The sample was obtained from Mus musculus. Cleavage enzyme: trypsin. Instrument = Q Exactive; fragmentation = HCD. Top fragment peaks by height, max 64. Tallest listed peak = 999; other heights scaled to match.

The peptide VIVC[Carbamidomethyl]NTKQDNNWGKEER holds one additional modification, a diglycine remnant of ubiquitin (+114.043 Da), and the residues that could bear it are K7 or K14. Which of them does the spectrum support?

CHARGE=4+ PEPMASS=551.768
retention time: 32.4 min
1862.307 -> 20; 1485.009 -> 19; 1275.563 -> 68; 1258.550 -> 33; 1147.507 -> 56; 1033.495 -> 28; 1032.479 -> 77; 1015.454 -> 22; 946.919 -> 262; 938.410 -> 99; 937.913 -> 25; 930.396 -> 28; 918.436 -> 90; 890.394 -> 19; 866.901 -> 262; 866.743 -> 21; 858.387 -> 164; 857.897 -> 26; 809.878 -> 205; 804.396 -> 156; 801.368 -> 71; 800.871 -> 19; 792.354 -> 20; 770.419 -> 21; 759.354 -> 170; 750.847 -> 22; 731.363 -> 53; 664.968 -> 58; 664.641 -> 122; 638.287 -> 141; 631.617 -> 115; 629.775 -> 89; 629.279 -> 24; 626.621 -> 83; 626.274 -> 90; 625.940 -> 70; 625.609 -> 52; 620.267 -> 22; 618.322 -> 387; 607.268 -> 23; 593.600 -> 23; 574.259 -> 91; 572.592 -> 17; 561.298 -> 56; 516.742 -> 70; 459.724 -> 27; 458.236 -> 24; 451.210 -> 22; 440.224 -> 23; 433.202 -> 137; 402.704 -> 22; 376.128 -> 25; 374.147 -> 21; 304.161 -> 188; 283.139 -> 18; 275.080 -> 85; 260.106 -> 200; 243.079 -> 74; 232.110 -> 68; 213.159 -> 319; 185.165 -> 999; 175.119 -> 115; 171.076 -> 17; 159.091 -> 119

K7, not K14, is consistent with y(5) at 618.322, y(10)^2 at 638.287 and y(6) at 804.396. With the modification at K7, the peptide reads VIVC[Carbamidomethyl]NTK[GG]QDNNWGKEER.

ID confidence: secure, 99%
Labelled peaks:
159.091  imm W
175.119  y(1)
185.165  a(2)
213.159  b(2)
232.110  int VC[Carbamidomethyl]-28
260.106  int VC[Carbamidomethyl]
275.080  int C[Carbamidomethyl]N
304.161  y(2)
374.147  int VC[Carbamidomethyl]N
376.128  int C[Carbamidomethyl]NT
402.704  y(6)^2
433.202  y(3)
440.224  int NTK[GG]-18
451.210  y(7)-17^2
458.236  int NTK[GG]
459.724  y(7)^2
516.742  y(8)^2
561.298  y(4)
574.259  y(9)^2
618.322  y(5)
629.279  y(10)-18^2
629.775  y(10)-17^2
631.617  y(14)^3
638.287  y(10)^2
664.641  y(15)^3
750.847  y(11)-17^2
759.354  y(11)^2
800.871  y(12)-18^2
801.368  y(12)-17^2
804.396  y(6)
809.878  y(12)^2
857.897  y(13)-18^2
858.387  y(13)-17^2
866.901  y(13)^2
918.436  y(7)
937.913  y(14)-18^2
938.410  y(14)-17^2
946.919  y(14)^2
1032.479  y(8)
1147.507  y(9)
1258.550  y(10)-17
1275.563  y(10)